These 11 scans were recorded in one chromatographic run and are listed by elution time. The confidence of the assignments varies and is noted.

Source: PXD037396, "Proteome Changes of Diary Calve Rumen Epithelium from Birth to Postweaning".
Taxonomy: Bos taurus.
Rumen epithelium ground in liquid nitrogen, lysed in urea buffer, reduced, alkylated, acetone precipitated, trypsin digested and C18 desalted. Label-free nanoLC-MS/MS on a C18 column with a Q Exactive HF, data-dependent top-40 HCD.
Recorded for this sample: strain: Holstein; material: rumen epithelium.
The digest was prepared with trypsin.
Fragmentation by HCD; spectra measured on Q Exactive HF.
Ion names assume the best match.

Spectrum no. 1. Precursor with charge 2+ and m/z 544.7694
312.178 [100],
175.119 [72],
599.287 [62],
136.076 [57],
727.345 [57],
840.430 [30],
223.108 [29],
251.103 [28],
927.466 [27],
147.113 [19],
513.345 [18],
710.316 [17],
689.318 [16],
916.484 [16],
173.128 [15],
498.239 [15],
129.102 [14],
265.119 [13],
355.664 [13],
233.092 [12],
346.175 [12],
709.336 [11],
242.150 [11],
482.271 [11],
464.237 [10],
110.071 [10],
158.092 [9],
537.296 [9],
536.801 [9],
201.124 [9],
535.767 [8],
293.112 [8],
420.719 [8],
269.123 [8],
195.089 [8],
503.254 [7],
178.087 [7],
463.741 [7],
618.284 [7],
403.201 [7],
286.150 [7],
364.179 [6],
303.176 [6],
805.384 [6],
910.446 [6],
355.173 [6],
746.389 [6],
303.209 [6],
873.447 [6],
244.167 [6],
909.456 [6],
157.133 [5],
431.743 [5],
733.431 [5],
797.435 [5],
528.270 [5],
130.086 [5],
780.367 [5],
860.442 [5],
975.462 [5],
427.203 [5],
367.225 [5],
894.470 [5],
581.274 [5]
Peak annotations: y1 +R 175.119, y2 +Q 303.176, y4 +AE 503.254, y5 +D 618.284, y6 +A 689.318, y8 +AI 873.447, y1-NH3 158.092, y2-NH3 286.150, b3-H2O 269.123, p-H2O(2+) 535.767
Potential peptides:
#1 QSAIADAEQR (99%)

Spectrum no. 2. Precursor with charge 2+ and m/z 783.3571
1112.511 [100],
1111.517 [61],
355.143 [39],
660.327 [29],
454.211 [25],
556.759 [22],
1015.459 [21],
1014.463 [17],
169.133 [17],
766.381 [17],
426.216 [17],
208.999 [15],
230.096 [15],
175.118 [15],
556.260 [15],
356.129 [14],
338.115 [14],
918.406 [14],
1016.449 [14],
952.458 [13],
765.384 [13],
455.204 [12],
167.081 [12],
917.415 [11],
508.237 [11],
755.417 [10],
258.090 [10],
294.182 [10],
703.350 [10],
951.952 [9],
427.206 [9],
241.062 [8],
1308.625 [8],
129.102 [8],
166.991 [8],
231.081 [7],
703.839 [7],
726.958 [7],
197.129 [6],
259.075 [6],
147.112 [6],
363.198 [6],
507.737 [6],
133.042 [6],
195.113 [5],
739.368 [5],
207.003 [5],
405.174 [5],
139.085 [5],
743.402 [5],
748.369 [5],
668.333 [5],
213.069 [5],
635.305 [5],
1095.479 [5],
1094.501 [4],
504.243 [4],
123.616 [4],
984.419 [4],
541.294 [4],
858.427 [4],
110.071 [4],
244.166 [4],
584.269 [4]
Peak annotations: y1 +K 147.112, y7 918.406, y8 +P 1015.459, y8(2+) 508.237, y9 +P 1112.511, y9(2+) 556.759, y11 +PV 1308.625, y12(2+) +P 703.350, b2 +C[Carbamidomethyl]P 258.090, b3 +P 355.143, b4 +V 454.211, y1-H2O 129.102, y9-H2O 1094.501, y9-NH3 1095.479, a1 133.042, a2 230.096, internal PPV 294.182
Potential peptides:
#1 C[Carbamidomethyl]PPVPPPQ[Deamidated]QC[Carbamidomethyl]QEK (35%)
#2 C[Carbamidomethyl]PPVPPPQQ[Deamidated]C[Carbamidomethyl]QEK (35%)
#3 C[Carbamidomethyl]PPVPPPQQC[Carbamidomethyl]Q[Deamidated]EK (25%)

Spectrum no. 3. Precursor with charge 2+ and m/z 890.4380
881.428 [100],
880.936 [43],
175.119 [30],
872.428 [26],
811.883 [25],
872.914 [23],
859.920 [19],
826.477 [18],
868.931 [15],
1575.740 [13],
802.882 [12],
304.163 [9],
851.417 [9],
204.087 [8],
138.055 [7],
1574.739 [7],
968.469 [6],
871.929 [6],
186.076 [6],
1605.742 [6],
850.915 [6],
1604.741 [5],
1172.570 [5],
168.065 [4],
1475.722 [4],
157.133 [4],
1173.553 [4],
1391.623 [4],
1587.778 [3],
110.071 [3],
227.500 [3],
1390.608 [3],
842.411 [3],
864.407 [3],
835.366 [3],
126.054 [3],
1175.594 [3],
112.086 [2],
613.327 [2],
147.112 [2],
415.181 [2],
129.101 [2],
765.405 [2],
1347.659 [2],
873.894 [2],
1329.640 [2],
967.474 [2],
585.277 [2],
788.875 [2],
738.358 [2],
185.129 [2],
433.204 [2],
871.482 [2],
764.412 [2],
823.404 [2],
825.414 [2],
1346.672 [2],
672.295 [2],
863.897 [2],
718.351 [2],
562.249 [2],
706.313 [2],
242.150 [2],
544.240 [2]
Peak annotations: y1 +R 175.119, y2 +E 304.163, y3 +E 433.204, y4 +E 562.249, y5 +R 718.351, b5 706.313, b6 +E 835.366, b10 1346.672, b11 +E 1475.722, b11(2+) 738.358, b12 +E 1604.741, b12(2+) 802.882, y4-H2O 544.240, b10-NH3 1329.640, p-H2O(2+) 880.936, p-NH3(2+) 881.428, immonium R-NH3 112.086, b12+i 1605.742
Potential peptides:
#1 QYREEELLREEER via the M+1 peak (99%)

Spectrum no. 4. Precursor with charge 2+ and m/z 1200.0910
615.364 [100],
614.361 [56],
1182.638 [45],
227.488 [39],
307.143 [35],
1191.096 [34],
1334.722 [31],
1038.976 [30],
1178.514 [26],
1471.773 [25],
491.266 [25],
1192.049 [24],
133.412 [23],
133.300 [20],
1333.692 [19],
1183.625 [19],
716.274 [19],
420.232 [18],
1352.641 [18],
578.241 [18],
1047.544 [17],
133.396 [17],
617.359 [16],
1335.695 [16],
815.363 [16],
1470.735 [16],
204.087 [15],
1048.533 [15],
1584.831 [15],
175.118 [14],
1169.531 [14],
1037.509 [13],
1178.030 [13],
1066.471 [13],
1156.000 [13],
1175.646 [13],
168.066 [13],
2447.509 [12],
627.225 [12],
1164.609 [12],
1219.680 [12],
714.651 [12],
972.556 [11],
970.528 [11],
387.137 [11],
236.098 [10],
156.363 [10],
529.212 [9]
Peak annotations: y2 +C[Carbamidomethyl]K 307.143, y3 +L 420.232, y4 +A 491.266, y9 1047.544, y10 +K 1175.646, y12 +GT 1333.692, y13 +H 1470.735, b6 716.274, b5-H2O 627.225, b19-H2O(2+) 1037.509, p-NH3(2+) 1191.096
Potential peptides:
#1 EEEQEAVLHGTKPTQMVALC[Carbamidomethyl]K via the M+1 peak (90%)

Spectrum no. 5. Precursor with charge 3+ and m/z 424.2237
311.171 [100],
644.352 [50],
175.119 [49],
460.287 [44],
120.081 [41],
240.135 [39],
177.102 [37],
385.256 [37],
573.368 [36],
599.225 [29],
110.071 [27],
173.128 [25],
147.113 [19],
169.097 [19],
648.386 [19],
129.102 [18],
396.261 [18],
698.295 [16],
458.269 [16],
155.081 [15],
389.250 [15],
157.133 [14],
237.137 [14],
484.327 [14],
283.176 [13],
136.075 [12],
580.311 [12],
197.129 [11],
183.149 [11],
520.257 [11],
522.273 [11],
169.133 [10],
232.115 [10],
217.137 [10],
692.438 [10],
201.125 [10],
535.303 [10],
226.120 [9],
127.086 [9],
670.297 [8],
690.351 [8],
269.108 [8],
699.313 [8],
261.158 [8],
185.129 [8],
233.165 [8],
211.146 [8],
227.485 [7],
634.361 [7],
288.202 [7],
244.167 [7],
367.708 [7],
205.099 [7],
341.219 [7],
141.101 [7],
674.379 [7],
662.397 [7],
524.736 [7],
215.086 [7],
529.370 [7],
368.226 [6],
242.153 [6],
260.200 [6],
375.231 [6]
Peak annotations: y1 +R 175.119, y2 +L 288.202, y3 +T 389.250, y4 +A 460.287, y5 +L 573.368, b2 +HM 269.108, b6 599.225, b7 +V 698.295, a7 670.297, internal AGVL 341.219, immonium H 110.071
Potential peptides:
#1 HMN[Deamidated]SAGVLATLR (95%)

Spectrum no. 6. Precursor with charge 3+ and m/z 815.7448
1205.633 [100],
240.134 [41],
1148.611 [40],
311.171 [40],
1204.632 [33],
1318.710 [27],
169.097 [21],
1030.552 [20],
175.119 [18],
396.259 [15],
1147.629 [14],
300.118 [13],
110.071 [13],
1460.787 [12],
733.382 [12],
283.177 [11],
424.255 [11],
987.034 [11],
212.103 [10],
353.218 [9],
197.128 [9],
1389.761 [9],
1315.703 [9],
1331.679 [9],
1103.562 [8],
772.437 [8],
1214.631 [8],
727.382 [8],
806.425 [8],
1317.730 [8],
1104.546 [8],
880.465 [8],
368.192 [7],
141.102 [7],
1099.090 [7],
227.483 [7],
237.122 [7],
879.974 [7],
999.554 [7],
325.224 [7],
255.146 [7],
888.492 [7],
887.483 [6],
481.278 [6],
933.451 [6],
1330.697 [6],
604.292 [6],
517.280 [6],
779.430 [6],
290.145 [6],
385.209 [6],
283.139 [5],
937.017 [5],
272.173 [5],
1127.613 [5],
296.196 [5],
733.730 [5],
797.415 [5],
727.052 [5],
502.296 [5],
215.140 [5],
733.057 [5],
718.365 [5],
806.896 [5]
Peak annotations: y1 +R 175.119, y2 +P 272.173, y14(2+) 772.437, y16(2+) +TN 879.974, y18(2+) +TL 987.034, y19(2+) +S 1030.552, y20(2+) +H 1099.090, y20(3+) 733.057, y2-NH3 255.146, immonium H 110.071
Potential peptides:
#1 SC[Carbamidomethyl]HSTLTNIAMRPGLEGYALPR via the M+1 peak (90%)

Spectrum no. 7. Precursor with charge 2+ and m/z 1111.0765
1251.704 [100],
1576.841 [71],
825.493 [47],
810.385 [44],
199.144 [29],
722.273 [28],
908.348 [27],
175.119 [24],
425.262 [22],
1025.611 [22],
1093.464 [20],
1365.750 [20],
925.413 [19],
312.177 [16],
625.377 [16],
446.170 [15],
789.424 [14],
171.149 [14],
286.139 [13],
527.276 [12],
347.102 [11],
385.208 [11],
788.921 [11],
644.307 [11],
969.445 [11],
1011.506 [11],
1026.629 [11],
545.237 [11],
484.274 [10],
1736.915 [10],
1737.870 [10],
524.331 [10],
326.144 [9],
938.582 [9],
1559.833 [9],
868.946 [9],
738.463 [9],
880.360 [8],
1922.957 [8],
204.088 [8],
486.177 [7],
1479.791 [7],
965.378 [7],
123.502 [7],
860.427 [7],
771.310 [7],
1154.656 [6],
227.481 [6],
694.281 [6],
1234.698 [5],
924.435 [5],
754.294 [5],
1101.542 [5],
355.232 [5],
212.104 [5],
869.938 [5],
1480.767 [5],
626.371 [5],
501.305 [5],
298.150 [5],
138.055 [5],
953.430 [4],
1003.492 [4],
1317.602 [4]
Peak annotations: y1 +R 175.119, y2 +H 312.177, y3 +L 425.262, y4 +V 524.331, y5 +T 625.377, y6 +L 738.463, y7 +S 825.493, y8 +I 938.582, y9 +S 1025.611, y10 +E 1154.656, y11 +P 1251.704, y12 +N 1365.750, y13 +N 1479.791, y14 +P 1576.841, y14(2+) 788.921, y15(2+) +C[Carbamidomethyl] 868.946, y18(2+) +VGE 1011.506, b2 +VV 199.144, b4 +VG 355.232, b5 +E 484.274, b6 +C[Carbamidomethyl] 644.307, b9 +PNN 969.445, y15-NH3(2+) 860.427, a2 171.149, internal PN 212.104, internal VGE 286.139, internal PNN 326.144, internal GEC[Carbamidomethyl] 347.102, internal VVGE 385.208, internal VGEC[Carbamidomethyl] 446.170, internal C[Carbamidomethyl]PNN 486.177, y14(2+)+i 789.424
Potential peptides:
#1 VVVGEC[Carbamidomethyl]PNNPESISLTVLHR via the M+1 peak (99%)

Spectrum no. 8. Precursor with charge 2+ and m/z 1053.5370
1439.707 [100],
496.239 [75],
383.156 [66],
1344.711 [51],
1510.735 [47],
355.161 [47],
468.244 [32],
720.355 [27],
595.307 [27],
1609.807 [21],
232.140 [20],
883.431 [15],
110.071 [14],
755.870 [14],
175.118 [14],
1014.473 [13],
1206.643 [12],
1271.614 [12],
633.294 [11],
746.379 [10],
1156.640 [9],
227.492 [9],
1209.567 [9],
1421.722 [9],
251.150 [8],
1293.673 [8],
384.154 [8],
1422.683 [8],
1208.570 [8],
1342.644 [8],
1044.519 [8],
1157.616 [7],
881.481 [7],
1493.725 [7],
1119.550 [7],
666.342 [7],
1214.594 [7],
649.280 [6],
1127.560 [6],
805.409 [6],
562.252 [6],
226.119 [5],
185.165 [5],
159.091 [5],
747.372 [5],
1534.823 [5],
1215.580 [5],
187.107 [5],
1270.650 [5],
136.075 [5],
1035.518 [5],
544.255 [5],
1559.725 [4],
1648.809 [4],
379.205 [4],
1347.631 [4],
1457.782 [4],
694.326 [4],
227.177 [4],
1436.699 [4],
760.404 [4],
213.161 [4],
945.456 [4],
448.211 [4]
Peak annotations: y1 +R 175.118, y7 881.481, y10 +PID 1206.643, y11 +S 1293.673, y12 +Q 1421.722, y13 +L 1534.823, y10-NH3(2+) 595.307, p-H2O(2+) 1044.519, immonium H 110.071
Potential peptides:
#1 PSC[Carbamidomethyl]GGLLQSPIDLHDDILR (80%)
#2 something else (20%)

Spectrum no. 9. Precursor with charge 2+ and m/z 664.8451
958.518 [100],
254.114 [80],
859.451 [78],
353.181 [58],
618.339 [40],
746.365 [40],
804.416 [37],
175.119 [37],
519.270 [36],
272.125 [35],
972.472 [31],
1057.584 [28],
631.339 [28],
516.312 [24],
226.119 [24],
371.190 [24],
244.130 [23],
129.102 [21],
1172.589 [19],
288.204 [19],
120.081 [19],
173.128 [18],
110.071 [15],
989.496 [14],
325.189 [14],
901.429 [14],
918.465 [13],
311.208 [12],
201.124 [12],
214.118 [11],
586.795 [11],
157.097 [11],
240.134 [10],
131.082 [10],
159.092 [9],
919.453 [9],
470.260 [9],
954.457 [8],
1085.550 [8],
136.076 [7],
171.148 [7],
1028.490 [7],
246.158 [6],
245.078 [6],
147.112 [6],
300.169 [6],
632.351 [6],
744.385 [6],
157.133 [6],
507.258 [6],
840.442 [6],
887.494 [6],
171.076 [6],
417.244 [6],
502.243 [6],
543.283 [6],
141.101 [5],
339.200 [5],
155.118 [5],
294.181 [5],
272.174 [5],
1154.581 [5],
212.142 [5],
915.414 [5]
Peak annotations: none
Potential peptides: unknown

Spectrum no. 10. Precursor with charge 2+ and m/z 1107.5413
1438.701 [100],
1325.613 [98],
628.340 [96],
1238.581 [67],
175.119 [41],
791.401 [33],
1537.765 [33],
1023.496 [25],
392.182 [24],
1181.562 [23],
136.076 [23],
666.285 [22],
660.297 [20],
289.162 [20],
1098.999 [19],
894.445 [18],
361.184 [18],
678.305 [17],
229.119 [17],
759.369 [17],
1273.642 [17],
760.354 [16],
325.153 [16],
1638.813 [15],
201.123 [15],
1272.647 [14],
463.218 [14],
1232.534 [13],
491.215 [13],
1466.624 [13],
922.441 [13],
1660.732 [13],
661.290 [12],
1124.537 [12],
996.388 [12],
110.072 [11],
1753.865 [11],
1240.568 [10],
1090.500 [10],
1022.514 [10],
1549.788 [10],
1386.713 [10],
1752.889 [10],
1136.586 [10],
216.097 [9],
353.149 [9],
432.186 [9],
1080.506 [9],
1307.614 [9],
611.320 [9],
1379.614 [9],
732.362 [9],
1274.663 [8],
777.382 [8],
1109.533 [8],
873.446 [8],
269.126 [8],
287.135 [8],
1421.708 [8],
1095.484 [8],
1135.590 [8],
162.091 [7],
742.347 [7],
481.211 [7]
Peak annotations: y1 +R 175.119, y7 894.445, y8 +Q 1022.514, y9 +L 1135.590, y10 +H 1272.647, b2 +[Delta:H(2)C(2)]-YY 353.149, b3 +Q 481.211, b5 +NA 666.285, a1 162.091, a2 325.153, immonium H 110.072, immonium Y 136.076, y9+i 1136.586, y10+i 1273.642
Potential peptides:
#1 [Delta:H(2)C(2)]-YYQNAYLHLQPFYNPTR (75%)
#2 something else (25%)

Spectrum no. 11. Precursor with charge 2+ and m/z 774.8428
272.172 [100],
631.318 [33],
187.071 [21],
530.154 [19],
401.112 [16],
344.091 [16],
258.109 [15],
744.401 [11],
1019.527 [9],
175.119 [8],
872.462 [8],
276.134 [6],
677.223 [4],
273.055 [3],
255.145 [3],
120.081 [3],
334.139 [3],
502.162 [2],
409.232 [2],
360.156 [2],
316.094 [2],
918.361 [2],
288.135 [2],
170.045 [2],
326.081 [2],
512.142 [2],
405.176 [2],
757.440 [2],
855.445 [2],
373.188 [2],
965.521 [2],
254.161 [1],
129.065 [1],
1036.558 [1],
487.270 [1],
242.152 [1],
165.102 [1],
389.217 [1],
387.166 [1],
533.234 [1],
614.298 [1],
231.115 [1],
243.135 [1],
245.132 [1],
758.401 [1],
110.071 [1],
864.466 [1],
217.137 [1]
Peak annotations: y1 +R 175.119, y2 +P 272.172, y5 +PFD 631.318, y6 +L 744.401, y7 +Q 872.462, y8 +F 1019.527, b2 +C[Pyro-carbamidomethyl]E 273.055, b3 +A 344.091, b4 +G 401.112, b5 +E 530.154, b6 +F 677.223, b8 +QL 918.361, y2-H2O 254.161, y2-NH3 255.145, y5-NH3 614.298, b3-H2O 326.081, b5-H2O 512.142, a3 316.094, a5 502.162, internal AG 129.065, internal GE 187.071, internal EAG 258.109, internal FQ 276.134, internal GEF 334.139, internal PFD 360.156, internal EFQ-H2O 387.166, internal FQL 389.217, internal EFQ 405.176, immonium F 120.081
Potential peptides:
#1 C[Pyro-carbamidomethyl]EAGEFQLPFDPR (75%)
#2 something else (25%)